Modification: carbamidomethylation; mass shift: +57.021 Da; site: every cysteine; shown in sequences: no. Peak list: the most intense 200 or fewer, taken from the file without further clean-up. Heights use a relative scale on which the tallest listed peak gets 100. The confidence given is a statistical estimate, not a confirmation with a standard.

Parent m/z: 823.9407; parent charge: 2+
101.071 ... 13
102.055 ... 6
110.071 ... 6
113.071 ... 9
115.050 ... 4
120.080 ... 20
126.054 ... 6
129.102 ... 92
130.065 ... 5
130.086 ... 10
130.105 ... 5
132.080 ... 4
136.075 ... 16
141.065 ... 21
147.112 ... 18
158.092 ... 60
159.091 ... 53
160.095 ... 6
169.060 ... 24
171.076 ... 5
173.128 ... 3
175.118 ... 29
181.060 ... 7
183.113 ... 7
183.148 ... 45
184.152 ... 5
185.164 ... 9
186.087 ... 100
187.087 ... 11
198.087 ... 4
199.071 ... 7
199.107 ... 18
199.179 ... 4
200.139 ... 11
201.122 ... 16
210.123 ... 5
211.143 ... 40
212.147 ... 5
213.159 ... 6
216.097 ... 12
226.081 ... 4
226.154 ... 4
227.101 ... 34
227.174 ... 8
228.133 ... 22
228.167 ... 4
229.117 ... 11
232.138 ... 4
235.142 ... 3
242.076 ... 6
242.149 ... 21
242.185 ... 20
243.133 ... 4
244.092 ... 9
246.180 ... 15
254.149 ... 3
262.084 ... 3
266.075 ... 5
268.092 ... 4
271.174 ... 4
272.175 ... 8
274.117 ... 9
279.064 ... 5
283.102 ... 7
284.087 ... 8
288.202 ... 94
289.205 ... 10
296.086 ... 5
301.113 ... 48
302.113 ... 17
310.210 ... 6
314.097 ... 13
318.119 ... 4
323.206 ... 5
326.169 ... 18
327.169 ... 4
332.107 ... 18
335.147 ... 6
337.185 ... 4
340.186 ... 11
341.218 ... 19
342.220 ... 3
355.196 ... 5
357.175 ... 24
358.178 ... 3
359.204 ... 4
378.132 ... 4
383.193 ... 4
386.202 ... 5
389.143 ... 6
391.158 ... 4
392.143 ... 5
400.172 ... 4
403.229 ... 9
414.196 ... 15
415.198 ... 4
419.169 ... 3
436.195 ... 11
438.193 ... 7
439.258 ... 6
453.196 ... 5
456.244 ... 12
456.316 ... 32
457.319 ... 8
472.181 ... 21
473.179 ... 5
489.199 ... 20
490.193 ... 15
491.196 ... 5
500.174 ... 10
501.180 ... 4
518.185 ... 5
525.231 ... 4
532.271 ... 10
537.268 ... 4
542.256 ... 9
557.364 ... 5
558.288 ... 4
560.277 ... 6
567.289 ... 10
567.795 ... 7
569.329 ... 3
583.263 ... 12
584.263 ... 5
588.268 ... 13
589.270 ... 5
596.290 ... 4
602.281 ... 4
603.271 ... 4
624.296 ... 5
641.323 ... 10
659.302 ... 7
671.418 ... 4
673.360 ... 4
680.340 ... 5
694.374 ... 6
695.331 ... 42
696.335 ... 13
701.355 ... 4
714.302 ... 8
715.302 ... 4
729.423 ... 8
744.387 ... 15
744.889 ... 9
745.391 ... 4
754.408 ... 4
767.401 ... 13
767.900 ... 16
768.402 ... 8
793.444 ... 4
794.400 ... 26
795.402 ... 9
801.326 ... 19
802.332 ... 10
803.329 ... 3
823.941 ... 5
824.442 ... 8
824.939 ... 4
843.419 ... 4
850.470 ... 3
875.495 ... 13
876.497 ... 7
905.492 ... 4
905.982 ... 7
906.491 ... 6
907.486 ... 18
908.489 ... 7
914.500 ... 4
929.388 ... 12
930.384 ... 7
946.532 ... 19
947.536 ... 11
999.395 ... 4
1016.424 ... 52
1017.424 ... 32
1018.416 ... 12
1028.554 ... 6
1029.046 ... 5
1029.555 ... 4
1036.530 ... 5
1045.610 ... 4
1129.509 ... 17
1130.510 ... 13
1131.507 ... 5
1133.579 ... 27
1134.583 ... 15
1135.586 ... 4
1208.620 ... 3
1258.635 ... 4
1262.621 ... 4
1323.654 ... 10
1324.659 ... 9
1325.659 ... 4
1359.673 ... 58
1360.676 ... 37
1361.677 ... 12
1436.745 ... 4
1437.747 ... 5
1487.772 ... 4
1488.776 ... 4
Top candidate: IPLDM(+31.99)VAGFNTPLVK
Reliability: tentative, 40%
Peak labels:
mz,ion
120.080,F immonium
129.102,y1-H2O
130.086,y1-NH3
130.105,y1-H2O+i
147.112,y1
183.148,a2
184.152,a2+i
211.143,b2
212.147,b2+i
246.180,y2
439.258,b4
456.316,y4
457.319,y4+i
557.364,y5
602.281,b5
673.360,a6
701.355,b6
767.401,y14²⁺
767.900,y14²⁺+i
768.402,y14²⁺+2i
823.941,p²⁺
824.442,p²⁺+i
824.939,p²⁺+2i
875.495,y8
876.497,y8+i
946.532,y9
947.536,y9+i
1208.620,y11
1323.654,y12
1324.659,y12+i
1325.659,y12+2i
1436.745,y13
1437.747,y13+i

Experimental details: Species in the dataset: Mycobacterium tuberculosis and Homo sapiens. Sample details: extract: FASP tryptic digest. Peptides were produced with trypsin as the protease. Fragmentation by HCD; spectra measured on Q Exactive.